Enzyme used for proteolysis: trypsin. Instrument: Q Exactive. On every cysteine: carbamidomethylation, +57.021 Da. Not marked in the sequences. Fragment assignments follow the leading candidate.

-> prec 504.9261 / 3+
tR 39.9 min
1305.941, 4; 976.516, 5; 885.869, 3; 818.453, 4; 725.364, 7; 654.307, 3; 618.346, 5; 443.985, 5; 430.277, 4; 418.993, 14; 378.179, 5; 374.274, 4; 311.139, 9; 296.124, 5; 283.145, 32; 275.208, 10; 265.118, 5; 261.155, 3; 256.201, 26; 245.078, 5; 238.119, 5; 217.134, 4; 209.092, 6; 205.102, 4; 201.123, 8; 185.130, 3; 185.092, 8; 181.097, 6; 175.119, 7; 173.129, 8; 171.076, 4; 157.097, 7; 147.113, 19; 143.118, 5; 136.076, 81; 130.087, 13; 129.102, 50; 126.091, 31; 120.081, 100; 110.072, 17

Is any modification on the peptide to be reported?
No.

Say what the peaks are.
{"147.113": "y1", "275.208": "y2", "374.274": "y3", "618.346": "y5", "311.139": "b2", "129.102": "y1-H2O", "130.087": "y1-NH3", "283.145": "a2", "157.097": "PS-CO internal", "173.129": "SL-CO internal", "185.092": "PS internal", "201.123": "SL internal", "245.078": "DE internal", "120.081": "imm(F)", "136.076": "imm(Y)"}

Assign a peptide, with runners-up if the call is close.
FYEPSASLDEVKK
Probability: 0.99
Also possible: nothing close

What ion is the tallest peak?
Identity of m/z 120.081: imm(F) - the immonium ion of phenylalanine.